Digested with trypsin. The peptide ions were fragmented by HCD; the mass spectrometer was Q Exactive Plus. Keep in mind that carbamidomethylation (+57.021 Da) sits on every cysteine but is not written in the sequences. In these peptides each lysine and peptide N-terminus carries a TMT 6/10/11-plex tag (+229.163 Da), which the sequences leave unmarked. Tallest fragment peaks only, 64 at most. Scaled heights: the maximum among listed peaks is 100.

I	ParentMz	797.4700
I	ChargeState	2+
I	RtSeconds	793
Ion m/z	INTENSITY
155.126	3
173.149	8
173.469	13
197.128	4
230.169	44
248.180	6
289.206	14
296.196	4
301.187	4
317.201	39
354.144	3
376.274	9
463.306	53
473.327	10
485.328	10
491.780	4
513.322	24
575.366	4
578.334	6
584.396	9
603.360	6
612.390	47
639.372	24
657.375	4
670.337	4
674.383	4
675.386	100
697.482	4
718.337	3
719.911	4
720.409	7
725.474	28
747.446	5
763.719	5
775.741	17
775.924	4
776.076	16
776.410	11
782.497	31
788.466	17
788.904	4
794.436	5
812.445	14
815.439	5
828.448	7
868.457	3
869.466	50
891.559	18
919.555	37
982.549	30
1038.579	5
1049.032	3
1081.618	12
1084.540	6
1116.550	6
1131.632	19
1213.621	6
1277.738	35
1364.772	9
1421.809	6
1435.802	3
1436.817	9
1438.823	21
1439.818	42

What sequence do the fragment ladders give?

The neutral mass is 1592.925 Da for the 2+ precursor at m/z 797.4700.

Take water plus a proton (19.018) as the start and read the y series from the C-terminus:
y1 376.274: +357.256 = K(+229.16)
y2 463.306: +87.032 = S
y3 578.334: +115.028 = D
y4 675.386: +97.052 = P
y5 812.445: +137.059 = H
y6 869.466: +57.021 = G
y7 982.549: +113.083 = L/I
y8 1081.618: +99.069 = V
y10 1277.738: +196.120 = a gap consistent with P + V
Beyond the last y ion, up to the whole peptide (MH+): 316.19 = S with the terminal +229.16

b ladder, read from the N-terminal end, beginning with a proton (1.007):
b1 317.201: +316.194 = S with the terminal +229.16
b3 513.322: +196.121 = a gap consistent with P + V
b4 612.390: +99.068 = V
b5 725.474: +113.084 = L/I
b6 782.497: +57.023 = G
b7 919.555: +137.058 = H
b9 1131.632: +212.077 = a gap consistent with D + P
Interval from the last b ion to the full peptide (MH+ less H2O): 444.29 = a gap consistent with K(+229.16) + S

Partial sequence: S<196.121>VLGHPDSK. Any L could be I.

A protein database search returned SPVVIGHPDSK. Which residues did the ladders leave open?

- PV: calculated 196.121, observed 196.121
The peptide's calculated mass is 1592.929 Da.

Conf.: confident
Explained peaks: 197.13: PV internal, 230.17: cleaved tag, 289.21: a1, 296.20: PVV internal, 317.20: b1, 376.27: y1, 463.31: y2, 485.33: a3, 491.78: y7++, 513.32: b3, 578.33: y3, 584.40: a4, 603.36: PVVIGH internal, 612.39: b4, 639.37: y10++, 657.38: y4-H2O, 675.39: y4, 697.48: a5, 725.47: b5, 782.50: b6, 788.47: precursor-H2O++, 794.44: y5-H2O, 812.45: y5, 869.47: y6, 891.56: a7, 919.56: b7, 982.55: y7, 1081.62: y8, 1131.63: b9, 1277.74: y10